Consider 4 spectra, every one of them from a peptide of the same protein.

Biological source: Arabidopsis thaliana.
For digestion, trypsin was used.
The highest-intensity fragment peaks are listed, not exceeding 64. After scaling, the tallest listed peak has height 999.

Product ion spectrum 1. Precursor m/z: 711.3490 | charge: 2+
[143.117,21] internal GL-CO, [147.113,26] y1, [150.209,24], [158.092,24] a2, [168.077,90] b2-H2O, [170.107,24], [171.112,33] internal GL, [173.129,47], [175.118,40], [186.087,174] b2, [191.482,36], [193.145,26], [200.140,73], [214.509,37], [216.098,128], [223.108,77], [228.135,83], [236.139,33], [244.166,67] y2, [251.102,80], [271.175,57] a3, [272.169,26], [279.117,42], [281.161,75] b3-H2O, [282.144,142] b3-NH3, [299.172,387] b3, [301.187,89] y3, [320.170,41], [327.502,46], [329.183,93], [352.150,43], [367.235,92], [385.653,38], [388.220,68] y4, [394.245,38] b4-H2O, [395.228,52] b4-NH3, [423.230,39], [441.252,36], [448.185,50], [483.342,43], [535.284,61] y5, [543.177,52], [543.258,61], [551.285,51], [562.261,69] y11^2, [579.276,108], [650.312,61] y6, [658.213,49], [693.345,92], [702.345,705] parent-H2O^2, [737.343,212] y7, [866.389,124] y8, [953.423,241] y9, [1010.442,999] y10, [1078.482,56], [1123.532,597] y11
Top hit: QGLLGSESDFSGPK
ID confidence: near certain

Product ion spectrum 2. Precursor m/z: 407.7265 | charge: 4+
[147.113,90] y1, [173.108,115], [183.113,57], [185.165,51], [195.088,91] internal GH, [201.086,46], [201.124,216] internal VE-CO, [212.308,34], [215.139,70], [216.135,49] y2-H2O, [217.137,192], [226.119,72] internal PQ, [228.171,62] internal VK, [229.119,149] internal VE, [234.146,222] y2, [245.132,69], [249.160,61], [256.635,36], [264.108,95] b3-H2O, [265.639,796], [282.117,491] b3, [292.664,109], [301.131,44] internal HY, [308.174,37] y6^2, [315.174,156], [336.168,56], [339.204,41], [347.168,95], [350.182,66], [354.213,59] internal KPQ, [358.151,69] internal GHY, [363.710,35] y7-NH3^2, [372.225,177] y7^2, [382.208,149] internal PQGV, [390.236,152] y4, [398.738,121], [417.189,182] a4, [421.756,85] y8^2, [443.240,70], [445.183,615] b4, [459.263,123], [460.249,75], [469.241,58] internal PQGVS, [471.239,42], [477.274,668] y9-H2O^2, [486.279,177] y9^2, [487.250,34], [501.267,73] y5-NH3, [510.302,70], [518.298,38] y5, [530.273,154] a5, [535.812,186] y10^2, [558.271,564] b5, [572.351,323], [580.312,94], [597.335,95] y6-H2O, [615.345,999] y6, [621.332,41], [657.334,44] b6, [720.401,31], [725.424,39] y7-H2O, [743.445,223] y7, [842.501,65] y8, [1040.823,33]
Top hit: SGHYIVEVKPQGVSK
ID confidence: near certain

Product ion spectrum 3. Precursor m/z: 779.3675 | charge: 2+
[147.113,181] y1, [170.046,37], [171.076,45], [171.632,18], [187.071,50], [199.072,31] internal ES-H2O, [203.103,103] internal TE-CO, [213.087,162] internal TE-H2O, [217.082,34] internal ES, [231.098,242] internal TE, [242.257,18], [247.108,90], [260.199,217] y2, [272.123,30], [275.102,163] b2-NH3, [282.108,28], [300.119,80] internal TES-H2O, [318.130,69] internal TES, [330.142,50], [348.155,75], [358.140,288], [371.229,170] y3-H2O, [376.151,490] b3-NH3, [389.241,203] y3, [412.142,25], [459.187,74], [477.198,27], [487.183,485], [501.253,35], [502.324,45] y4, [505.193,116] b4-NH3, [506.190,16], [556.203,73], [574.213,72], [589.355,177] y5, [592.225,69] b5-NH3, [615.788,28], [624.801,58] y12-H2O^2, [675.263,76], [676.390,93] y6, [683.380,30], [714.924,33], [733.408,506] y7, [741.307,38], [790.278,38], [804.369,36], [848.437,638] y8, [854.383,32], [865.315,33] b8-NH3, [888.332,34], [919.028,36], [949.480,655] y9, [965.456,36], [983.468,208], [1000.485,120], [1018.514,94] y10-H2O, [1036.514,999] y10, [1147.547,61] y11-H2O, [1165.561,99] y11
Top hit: QYTESTDGSSIEIK
ID confidence: near certain

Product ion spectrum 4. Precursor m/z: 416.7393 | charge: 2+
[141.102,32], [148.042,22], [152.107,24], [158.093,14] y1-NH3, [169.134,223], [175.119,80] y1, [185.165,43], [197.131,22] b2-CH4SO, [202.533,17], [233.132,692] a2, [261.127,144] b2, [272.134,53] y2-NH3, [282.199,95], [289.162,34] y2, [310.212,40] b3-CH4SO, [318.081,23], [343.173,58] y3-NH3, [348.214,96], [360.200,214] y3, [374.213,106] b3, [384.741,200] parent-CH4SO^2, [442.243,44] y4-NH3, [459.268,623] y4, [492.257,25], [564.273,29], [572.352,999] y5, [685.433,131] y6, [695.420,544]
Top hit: M[Oxidation]IIVANR
ID confidence: near certain

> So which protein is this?
Probable alpha,alpha-trehalose-phosphate synthase [UDP-forming] 7 (TPS7, Q9LMI0).

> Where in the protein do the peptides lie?
MIIVANR (61-67), QGLLGSESDFSGPK (453-466), QYTESTDGSSIEIK (685-698), SGHYIVEVKPQGVSK (738-752).

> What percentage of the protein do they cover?
6%, that is 50 of 851 residues.